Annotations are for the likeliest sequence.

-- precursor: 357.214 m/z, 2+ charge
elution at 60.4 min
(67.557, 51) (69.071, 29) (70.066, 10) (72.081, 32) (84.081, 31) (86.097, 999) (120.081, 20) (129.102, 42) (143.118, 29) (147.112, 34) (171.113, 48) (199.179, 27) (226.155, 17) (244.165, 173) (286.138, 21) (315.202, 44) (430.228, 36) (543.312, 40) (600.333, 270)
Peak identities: 147.112 = y1 +K, 244.165 = y2 +P, 315.202 = y3 +A, 430.228 = y4 +D, 543.312 = y5 +I, 600.333 = y6 +G, 171.113 = b2 +IG, 129.102 = y1-18, 226.155 = y2-18, 143.118 = a2, 286.138 = internal-GID, 70.066 = imm. P, 84.081 = imm. K-17, 86.097 = imm. L/I
Candidates, best first:
  IGIDAPK [0.99]
Mods: none; Elemental formula: C32H56N8O10; Monoisotopic mass: 712.4119 Da; Backbone bonds with an ion: 6 of 6; Protein match: Translational regulator CsrA (csrA, Q88G93); Position in protein: 32-38; Organism: Pseudomonas putida; Residues the ladder does not order: none

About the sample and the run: Taxon: Pseudomonas putida KT2440. Experimental condition: strain: PaW85 (KT2440 isogenic); material: whole cells; genotype: wild type; medium: M9 glucose + casamino acids; time: mid-log phase. Protein digestion was performed with trypsin. MS used: LTQ Orbitrap XL.